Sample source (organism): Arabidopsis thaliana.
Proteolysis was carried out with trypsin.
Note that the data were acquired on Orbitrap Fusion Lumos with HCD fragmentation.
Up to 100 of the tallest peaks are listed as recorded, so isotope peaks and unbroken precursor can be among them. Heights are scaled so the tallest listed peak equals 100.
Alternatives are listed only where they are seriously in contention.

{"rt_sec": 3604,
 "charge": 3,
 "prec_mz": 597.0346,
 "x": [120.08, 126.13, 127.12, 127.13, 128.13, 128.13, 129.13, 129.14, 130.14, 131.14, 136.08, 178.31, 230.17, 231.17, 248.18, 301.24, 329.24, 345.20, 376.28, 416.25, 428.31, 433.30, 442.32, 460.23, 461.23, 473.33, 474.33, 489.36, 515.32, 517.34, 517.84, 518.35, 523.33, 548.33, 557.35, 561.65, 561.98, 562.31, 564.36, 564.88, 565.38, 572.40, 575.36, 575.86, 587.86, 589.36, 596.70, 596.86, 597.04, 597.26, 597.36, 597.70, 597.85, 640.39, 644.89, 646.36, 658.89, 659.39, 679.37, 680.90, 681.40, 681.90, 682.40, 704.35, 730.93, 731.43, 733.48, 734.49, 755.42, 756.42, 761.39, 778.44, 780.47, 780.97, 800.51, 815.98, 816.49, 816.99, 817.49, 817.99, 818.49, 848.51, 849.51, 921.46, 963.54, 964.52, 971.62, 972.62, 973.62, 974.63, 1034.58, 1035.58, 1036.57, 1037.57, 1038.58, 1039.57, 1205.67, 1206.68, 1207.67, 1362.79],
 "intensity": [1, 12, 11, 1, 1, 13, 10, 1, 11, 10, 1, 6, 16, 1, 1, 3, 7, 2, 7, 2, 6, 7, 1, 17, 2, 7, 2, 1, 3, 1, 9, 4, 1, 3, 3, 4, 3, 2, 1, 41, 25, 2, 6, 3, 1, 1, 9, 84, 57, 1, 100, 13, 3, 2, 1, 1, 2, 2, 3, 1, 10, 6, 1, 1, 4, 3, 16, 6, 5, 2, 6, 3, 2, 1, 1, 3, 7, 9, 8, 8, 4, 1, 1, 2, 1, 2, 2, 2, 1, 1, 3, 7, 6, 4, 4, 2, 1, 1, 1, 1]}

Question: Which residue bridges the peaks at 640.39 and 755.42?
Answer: Delta = 115.03; match: aspartate (D) (residue mass 115.03).

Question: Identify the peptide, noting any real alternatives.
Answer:
  (+229.16)-VVPDDFGK(+229.16)PK(+229.16): 0.99

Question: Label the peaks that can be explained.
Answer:
Imm-F: 120.08
reporter: 126.13
reporter: 127.12
reporter: 127.13
reporter: 128.13
reporter: 128.13
reporter: 129.13
reporter: 129.14
reporter: 130.14
reporter: 131.14
whole tag: 230.17
whole tag M+1: 231.17
a1: 301.24
b1: 329.24
y1: 376.28
b2: 428.31
y2: 473.33
y2 M+1: 474.33
y5++: 517.84
y5++ M+1: 518.35
y6++: 575.36
y6++ M+1: 575.86
precursor+++: 597.04
b4: 640.39
b8++: 658.89
b8++ M+1: 659.39
y8++: 681.40
y8++ M+1: 681.90
y8++ M+2: 682.40
y9++: 730.93
y9++ M+1: 731.43
b5: 755.42
b5 M+1: 756.42

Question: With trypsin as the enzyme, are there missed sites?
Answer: The peptide contains none.